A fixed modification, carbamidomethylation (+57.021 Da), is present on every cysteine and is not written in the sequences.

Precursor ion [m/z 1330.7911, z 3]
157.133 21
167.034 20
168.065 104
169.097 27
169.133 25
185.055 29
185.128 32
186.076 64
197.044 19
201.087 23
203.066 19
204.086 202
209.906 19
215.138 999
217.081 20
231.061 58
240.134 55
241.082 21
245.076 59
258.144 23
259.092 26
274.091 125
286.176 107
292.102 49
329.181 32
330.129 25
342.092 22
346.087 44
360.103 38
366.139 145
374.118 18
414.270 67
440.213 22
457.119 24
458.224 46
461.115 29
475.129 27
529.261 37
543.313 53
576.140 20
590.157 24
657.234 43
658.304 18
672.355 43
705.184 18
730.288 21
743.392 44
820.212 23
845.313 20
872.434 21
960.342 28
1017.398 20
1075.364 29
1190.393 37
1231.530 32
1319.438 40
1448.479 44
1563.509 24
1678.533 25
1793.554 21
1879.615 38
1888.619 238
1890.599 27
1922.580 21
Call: LAADEDDDDDDEEDDDEDDDDDDFDDEEAEEKAPV
P(correct): 0.99
Precursor error: -0.5 ppm; Cleavages seen: 19 of 34; Observed mass: 3989.351 Da; Specificity: one end was not made by the enzyme
Annotated peaks:
- 215.138: y_2
- 286.176: y_3
- 414.270: y_4
- 543.313: y_5
- 672.355: y_6
- 743.392: y_7
- 872.434: y_8
- 1231.530: y_11
- 185.128: b_2
- 730.288: b_7
- 845.313: b_8
- 960.342: b_9
- 1075.364: b_10
- 1190.393: b_11
- 1319.438: b_12
- 1448.479: b_13
- 1563.509: b_14
- 1678.533: b_15
- 1793.554: b_16
- 1888.619: b_33^2+
- 1879.615: b_33-H2O^2+
- 157.133: a_2
- 169.097: AP internal
- 201.087: EA internal
- 203.066: DD-CO internal
- 217.081: DE-CO internal
- 231.061: DD internal
- 240.134: EK-H2O internal
- 241.082: EE-H2O internal
- 245.076: DE internal
- 258.144: EK internal
- 259.092: EE internal
- 329.181: EKA internal
- 330.129: EEA internal
- 342.092: DED-H2O internal
- 346.087: DDD internal
- 360.103: DED internal
- 374.118: DEE internal
- 458.224: AEEK internal
- 461.115: DDDD internal
- 475.129: DEDD internal

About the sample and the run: For digestion, trypsin was used. Fragmentation type: HCD.